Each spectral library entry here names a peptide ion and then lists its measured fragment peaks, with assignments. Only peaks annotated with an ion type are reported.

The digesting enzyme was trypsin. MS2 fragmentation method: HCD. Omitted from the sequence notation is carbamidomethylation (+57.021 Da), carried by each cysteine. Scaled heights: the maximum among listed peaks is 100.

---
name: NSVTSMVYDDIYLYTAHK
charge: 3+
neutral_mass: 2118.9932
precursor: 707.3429
peak_mz: [174.0882, 184.0720, 202.0830, 283.1412, 284.1239, 284.1707, 301.1505, 302.1190, 320.1273, 456.2578, 619.3265, 701.3358, 732.4038, 895.4673, 1123.5814, 1238.5983, 1401.6746]
height: [81, 36, 70, 53, 33, 42, 67, 43, 48, 46, 94, 35, 88, 85, 39, 72, 100]
label: ["a2", "b2-H2O", "b2", "b3-H2O", "b3-NH3", "y2", "b3", "int. TSM-H2O", "int. TSM", "y4", "y5", "y11²⁺", "y6", "y7", "y9", "y10", "y11"]
Confidence: 0.99

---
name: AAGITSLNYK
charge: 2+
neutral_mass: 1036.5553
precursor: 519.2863
peak_mz: [115.0868, 129.1025, 130.0867, 136.0759, 143.0818, 147.1132, 200.1034, 310.1781, 424.2198, 537.3060, 624.3329, 725.3864, 838.4745, 895.4955]
height: [54, 89, 27, 100, 36, 49, 32, 32, 12, 10, 25, 73, 7, 35]
label: ["a2", "y1-H2O", "y1-NH3", "Y immonium", "b2", "y1", "b3", "y2", "y3", "y4", "y5", "y6", "y7", "y8"]
Confidence: 0.99

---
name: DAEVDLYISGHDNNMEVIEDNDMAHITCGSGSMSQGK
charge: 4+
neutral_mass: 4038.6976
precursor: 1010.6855
peak_mz: [288.1194, 316.1145, 326.1376, 332.1954, 344.1449, 392.1815, 415.1849, 419.2245, 512.2000, 530.2072, 643.2914, 675.3012, 694.3153, 710.8297, 806.3574, 838.3719, 890.8787, 891.3840, 919.4322, 948.3861, 998.4057, 1003.9058, 1004.4079, 1041.1023, 1069.4648, 1099.4532, 1118.9919, 1133.1445, 1183.4956, 1209.1826, 1209.5167, 1212.5533, 1242.1948, 1349.6041, 1543.6499, 1552.6547, 1804.7509]
height: [9, 100, 10, 8, 13, 10, 23, 16, 7, 20, 17, 17, 12, 8, 17, 15, 11, 14, 8, 20, 27, 8, 11, 10, 36, 55, 28, 10, 13, 9, 22, 27, 8, 25, 14, 11, 9]
label: ["a3", "b3", "int. EVD-H2O", "y3", "int. EVD", "int. DLY", "b4", "y4", "b5-H2O", "b5", "b6", "y13²⁺", "y7", "y14²⁺", "b7", "y9", "y17²⁺", "y17²⁺ isotope", "b8", "y18²⁺", "y10", "y19-H2O²⁺", "y19-NH3²⁺", "y29³⁺", "y20²⁺", "y11", "y21²⁺", "y31³⁺", "y22²⁺", "y33³⁺", "y33³⁺ isotope", "y12", "y34³⁺", "y13", "b14", "y29-NH3²⁺", "y33-NH3²⁺"]
Confidence: 0.99

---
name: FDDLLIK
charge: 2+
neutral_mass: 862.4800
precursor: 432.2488
peak_mz: [120.0810, 129.1026, 130.0863, 147.1134, 199.1816, 201.1237, 227.1762, 229.1189, 235.1077, 260.1973, 263.1040, 342.2038, 344.1458, 373.2821, 378.1315, 457.2272, 486.3654, 601.3937, 716.4182]
height: [100, 9, 6, 12, 4, 3, 3, 3, 7, 10, 3, 3, 12, 3, 4, 7, 3, 8, 14]
label: ["F immonium", "y1-H2O", "y1-NH3", "y1", "int. LL-CO", "int. DL-CO", "int. LL", "int. DL", "a2", "y2", "b2", "int. DLL", "int. DDL", "y3", "b3", "int. DDLL", "y4", "y5", "y6"]
Confidence: 0.98